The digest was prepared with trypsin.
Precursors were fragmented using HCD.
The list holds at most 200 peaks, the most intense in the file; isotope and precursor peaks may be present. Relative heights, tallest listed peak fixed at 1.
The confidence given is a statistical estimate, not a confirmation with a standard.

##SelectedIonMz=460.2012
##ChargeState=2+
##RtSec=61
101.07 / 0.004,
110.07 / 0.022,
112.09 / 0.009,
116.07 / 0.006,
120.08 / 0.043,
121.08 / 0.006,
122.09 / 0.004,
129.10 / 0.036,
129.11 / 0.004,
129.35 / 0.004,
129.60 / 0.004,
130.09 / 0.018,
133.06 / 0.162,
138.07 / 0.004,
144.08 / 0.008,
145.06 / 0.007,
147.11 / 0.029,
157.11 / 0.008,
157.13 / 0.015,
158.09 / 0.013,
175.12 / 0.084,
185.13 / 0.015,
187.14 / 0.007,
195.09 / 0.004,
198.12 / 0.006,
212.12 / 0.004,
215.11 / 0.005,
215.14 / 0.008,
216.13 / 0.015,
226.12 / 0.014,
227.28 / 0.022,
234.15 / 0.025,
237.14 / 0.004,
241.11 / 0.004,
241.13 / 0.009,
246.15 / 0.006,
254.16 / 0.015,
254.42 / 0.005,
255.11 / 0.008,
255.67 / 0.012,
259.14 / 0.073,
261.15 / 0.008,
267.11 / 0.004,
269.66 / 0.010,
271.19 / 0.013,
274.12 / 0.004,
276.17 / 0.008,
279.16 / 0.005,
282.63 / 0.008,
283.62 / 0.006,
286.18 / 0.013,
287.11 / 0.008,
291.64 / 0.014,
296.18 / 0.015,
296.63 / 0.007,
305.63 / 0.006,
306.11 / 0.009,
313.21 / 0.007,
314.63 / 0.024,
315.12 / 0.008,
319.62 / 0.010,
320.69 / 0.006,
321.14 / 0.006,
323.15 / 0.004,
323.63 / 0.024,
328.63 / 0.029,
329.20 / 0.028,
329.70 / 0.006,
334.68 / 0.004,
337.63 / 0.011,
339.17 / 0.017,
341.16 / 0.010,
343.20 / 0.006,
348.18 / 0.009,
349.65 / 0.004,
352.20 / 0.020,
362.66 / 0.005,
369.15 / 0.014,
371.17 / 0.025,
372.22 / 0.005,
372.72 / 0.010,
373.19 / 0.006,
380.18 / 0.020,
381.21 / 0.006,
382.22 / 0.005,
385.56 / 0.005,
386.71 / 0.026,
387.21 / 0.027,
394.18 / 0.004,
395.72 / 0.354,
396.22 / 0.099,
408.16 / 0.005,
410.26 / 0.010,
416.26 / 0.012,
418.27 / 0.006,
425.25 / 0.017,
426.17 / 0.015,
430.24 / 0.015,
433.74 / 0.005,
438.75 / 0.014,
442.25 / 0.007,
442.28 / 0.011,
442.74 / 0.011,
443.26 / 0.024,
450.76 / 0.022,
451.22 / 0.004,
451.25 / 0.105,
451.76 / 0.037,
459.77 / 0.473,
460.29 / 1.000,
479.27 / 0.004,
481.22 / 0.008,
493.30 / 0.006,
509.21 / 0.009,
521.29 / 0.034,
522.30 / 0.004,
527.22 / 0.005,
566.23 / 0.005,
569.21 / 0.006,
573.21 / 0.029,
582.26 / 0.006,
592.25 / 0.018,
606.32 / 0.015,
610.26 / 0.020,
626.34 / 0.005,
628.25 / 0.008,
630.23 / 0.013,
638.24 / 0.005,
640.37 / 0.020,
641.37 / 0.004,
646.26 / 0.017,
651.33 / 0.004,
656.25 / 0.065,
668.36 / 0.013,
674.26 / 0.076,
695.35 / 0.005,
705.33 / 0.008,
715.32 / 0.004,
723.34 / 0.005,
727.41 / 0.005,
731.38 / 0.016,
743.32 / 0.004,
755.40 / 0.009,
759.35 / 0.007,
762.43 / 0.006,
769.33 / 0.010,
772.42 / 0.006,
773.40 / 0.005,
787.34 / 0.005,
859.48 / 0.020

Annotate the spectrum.
133.06	y1
246.15	y2
145.06	b2
369.15	b4
426.17	b5
573.21	b6
287.11	b6++
674.26	b7
337.63	b7++
787.34	b8
394.18	b8++
408.16	b5-H2O
509.21	b6-CH4SO
610.26	b7-CH4SO
656.25	b7-H2O
328.63	b7-H2O++
723.34	b8-CH4SO
769.33	b8-H2O
341.16	a4
646.26	a7
759.35	a8
306.11	int(GM[+15.9949]T)
110.07	immonium H

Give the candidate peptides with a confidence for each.
SGSHGM[+15.9949]TLN [99%]